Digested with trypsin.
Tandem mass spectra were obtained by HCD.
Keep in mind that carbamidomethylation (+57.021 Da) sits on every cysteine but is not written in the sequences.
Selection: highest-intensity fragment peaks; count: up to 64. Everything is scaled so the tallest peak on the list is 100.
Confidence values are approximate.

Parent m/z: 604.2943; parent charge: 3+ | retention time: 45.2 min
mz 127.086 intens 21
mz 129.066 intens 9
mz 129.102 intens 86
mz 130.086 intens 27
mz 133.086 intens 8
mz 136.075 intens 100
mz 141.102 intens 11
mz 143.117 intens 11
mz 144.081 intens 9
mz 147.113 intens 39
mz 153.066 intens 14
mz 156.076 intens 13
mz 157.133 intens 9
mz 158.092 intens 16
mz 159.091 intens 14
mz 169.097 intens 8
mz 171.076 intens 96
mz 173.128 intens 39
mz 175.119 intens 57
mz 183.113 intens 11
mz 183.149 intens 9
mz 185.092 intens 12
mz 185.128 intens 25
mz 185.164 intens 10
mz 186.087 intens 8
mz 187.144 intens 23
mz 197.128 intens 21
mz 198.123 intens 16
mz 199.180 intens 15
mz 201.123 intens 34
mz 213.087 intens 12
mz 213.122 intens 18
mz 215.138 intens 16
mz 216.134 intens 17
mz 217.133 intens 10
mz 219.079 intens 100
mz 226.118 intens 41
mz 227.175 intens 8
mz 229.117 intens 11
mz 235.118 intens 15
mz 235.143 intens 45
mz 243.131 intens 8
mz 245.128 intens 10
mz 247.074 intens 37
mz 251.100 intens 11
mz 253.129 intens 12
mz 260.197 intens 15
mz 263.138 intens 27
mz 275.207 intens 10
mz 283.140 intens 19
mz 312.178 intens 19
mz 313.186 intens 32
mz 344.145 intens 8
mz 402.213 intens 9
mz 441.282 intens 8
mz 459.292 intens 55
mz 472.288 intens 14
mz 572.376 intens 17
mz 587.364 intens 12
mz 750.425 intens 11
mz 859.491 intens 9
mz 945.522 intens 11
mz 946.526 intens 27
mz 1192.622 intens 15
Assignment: DMFPQGFETADLPSKK
Est. probability: 90%
PTMs: none | Chemical formula: C81H123N19O26S | Theoretical neutral mass: 1809.8607 Da | Precursor error: +0.2 ppm | Matched intensity: 31% | Bonds covered: 7 of 15 | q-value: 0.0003 | Neutral mass: 1809.861 Da | Order not fixed by the main ion series: D1-M2, F3-Q5, G6-E8, T9-D11, P13-S14
Ions assigned: y1 at 147.113, y2 at 275.207, y4 at 459.292, y5 at 572.376, y8 at 859.491, y11 at 1192.622, b2 at 247.074, y1-H2O at 129.102, y1-NH3 at 130.086, y4-H2O at 441.282, a2 at 219.079, internal-PQG at 283.140, internal-PSK at 313.186